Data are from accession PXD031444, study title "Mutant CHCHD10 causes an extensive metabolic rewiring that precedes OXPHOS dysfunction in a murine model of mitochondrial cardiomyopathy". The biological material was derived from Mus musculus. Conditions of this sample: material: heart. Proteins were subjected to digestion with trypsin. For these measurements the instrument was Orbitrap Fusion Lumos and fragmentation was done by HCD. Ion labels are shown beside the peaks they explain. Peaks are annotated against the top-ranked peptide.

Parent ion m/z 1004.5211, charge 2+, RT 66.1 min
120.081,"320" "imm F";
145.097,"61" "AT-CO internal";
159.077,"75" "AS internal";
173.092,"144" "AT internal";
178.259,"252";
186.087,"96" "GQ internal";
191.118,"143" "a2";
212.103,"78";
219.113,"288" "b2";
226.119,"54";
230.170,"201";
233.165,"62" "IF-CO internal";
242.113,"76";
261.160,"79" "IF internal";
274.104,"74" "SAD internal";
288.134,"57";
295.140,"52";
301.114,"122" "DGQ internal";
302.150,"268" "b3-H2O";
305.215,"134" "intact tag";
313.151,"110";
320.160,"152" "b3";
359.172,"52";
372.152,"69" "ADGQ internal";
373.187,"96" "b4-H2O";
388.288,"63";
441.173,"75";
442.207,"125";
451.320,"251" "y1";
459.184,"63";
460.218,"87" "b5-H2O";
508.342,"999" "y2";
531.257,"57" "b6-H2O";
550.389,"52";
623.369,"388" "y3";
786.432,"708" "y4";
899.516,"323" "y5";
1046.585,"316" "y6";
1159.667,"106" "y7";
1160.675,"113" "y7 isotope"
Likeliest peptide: FATASADGQIFIYDGK[TMTpro]
Posterior probability: 99%
Monoisotopic mass: 2007.0274 Da
Error: +0.1 ppm
Share of listed intensity explained: 81%
Bond coverage: 9 of 15
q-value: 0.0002
Taxon: Mus musculus
Observed mass: 2007.028 Da
Order not shown by the fragments: F1-A2, A4-Q9